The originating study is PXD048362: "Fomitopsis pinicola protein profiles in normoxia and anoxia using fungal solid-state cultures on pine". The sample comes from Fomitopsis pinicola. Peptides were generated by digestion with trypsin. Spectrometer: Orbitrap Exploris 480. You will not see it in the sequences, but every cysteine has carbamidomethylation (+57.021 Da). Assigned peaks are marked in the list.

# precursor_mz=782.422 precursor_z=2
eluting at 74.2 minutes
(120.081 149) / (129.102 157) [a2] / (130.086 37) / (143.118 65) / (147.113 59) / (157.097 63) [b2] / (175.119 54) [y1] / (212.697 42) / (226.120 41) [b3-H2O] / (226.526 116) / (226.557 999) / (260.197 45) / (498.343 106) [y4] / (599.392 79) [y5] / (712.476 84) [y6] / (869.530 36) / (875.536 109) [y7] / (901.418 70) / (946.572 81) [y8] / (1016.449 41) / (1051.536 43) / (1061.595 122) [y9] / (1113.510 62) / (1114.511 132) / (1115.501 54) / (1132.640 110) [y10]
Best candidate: GVSSTADAYLTPILR
Est. probability: 99%
Modifications: none
Matched intensity: 34%
Backbone bonds with an ion: 9 of 14
Observed mass: 1562.829 Da
Residues whose order the peaks leave open: G1-V2, S3-T5, P12-L14